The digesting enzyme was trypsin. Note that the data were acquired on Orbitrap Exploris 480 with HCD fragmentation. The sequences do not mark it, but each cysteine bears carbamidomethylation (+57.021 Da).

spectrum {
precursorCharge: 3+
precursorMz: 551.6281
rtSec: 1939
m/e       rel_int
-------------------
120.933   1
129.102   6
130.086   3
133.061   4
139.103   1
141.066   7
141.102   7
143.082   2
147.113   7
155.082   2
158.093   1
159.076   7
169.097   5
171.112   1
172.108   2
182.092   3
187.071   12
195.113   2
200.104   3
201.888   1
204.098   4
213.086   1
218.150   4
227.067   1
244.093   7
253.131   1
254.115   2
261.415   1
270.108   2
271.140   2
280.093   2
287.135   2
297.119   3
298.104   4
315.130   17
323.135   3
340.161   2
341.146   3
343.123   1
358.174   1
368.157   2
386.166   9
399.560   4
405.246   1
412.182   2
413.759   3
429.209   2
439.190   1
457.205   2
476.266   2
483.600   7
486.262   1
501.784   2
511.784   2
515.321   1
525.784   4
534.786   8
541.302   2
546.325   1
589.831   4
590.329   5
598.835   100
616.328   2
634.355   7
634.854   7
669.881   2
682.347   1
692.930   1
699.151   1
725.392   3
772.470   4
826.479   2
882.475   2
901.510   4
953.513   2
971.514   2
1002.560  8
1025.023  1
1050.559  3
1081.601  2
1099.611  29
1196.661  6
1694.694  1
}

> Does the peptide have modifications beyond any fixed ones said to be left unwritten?
Modifications to report: none.

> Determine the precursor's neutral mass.
1651.862 Da, i.e. (m/z − 1.00728) × 3.

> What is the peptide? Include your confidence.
{"ADQAAPPTETRPTVAK": "highly likely"}

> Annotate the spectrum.
129.102: y1-18
130.086: y1-17
141.102: int AP-28
143.082: int AA
147.113: y1
159.076: a2
169.097: int AP
171.112: int VA
172.108: int QA-28
187.071: b2
195.113: int PP
200.104: int QA
218.150: y2
244.093: int DQ
271.140: int QAA
287.135: a3
297.119: b3-18
298.104: b3-17
315.130: b3
358.174: a4
368.157: b4-18
386.166: b4
429.209: a5
439.190: b5-18
457.205: b5
501.784: y9^2
515.321: y5
541.302: y10-18^2
589.831: y11-18^2
590.329: y11-18^2 iso1
598.835: y11^2
634.355: y12^2
634.854: y12^2 iso1
682.347: int PPTETR
725.392: y14-17^2
772.470: y7
901.510: y8
1002.560: y9
1081.601: y10-18
1099.611: y10
1196.661: y11

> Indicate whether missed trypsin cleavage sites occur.
None were missed.

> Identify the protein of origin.
NADH dehydrogenase [ubiquinone] iron-sulfur protein 3, mitochondrial (LOC113505291, A0A7E5WTW0), residues 35 to 50.

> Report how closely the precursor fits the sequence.
Theoretical m/z = 551.6249, thus error = +5.8 ppm.

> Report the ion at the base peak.
The signal at m/z 598.835 is annotated y11^2: the last 11 residues (PPTETRPTVAK), charge 2+.